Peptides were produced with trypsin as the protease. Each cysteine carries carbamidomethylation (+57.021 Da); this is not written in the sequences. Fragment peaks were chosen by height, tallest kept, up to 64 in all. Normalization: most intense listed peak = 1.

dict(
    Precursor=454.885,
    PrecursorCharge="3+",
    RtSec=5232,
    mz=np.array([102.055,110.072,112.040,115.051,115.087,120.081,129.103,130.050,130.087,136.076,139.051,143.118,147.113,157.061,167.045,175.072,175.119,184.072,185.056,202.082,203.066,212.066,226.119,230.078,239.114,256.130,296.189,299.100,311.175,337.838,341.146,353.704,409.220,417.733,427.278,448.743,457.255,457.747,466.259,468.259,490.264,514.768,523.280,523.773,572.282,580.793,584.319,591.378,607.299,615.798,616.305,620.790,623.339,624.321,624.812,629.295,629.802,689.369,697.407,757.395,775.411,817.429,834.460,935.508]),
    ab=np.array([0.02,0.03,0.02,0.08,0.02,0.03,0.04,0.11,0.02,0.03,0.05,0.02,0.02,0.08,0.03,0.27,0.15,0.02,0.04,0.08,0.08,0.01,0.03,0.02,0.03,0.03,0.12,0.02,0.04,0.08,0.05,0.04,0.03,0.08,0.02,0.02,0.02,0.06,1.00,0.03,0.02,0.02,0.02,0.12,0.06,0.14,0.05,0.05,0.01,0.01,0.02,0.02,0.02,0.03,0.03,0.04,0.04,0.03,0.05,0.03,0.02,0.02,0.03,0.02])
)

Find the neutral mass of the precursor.
1361.633 Da, the result of (m/z minus 1.00728) times 3.

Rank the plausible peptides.
DSNDPQDFLRR
Conf.: confident, 99%

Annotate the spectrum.
120.081 (imm(F)), 175.072 (a(2)), 175.119 (y(1)), 184.072 (internal SN-H2O), 185.056 (b(2)-H2O), 202.082 (internal SN), 203.066 (b(2)), 226.119 (internal PQ), 230.078 (internal ND), 296.189 (y(4)++), 299.100 (b(3)-H2O), 341.146 (internal DPQ), 353.704 (y(5)++), 409.220 (y(6)-NH3++), 417.733 (y(6)++), 427.278 (y(3)-NH3), 457.255 (y(7)-H2O++), 457.747 (y(7)-NH3++), 466.259 (y(7)++), 514.768 (y(8)-H2O++), 523.773 (y(8)++), 572.282 (y(9)-NH3++), 580.793 (y(9)++), 591.378 (y(4)), 615.798 (y(10)-NH3++), 616.305 (y(10)-NH3++ isotope), 689.369 (y(5)-NH3), 757.395 (internal PQDFLR), 817.429 (y(6)-NH3), 834.460 (y(6))

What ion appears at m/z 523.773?
The peak at m/z 523.773 is y(8)++: the last 8 residues (DPQDFLRR), charge 2+.

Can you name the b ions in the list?
b2.

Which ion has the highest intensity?
Peak at m/z 466.259, assigned y(7)++: the last 7 residues (PQDFLRR), charge 2+.

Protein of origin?
Cag pathogenicity island protein Z (NCTC13094_00156, A0A2A6UIL3, Helicobacter pylori), residues 41 to 51 (not unique: other genes encoding it, 18).